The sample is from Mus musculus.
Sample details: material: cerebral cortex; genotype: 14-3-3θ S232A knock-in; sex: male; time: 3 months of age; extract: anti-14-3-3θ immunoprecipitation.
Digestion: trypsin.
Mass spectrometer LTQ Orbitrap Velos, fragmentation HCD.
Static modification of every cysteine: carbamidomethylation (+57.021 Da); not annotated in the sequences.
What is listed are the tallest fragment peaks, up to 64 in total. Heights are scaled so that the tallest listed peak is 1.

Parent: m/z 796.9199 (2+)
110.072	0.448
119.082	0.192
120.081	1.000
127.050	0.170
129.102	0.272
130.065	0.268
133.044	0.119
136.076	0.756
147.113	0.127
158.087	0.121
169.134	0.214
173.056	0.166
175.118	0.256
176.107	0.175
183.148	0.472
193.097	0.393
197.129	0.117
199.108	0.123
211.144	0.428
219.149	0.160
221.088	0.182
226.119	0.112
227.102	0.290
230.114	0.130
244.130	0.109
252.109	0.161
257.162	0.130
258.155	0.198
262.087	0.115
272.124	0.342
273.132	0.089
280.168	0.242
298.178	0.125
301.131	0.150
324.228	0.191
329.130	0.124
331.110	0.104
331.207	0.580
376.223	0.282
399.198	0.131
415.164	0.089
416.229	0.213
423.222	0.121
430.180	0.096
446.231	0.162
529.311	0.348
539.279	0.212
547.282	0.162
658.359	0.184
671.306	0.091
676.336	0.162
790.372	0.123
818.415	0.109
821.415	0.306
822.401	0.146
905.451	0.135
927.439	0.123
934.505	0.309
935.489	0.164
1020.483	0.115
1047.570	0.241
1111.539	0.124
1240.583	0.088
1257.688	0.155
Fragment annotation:
y(1) +R: 175.12
y(4) +PSG: 416.23
y(5) +I: 529.31
y(6) +E: 658.36
y(7) +Y: 821.42
y(8) +L: 934.51
y(9) +I: 1047.57
b(2) +DG: 173.06
b(8): 935.49
y(4)-NH3: 399.20
b(4)-H2O: 415.16
int IPS-H2O: 280.17
int IPS: 298.18
int PII: 324.23
Imm-Y: 136.08
Sequence: DGYPIILYEIPSGR
Match confidence: almost certain
Modified residues: none
Formula: C74H113N17O22
Monoisotopic mass: 1591.8246 Da
Intensity explained: 27%
Cleavages seen: 8 of 13
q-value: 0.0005
Protein's organism: Mus musculus
Neutral mass: 1591.825 Da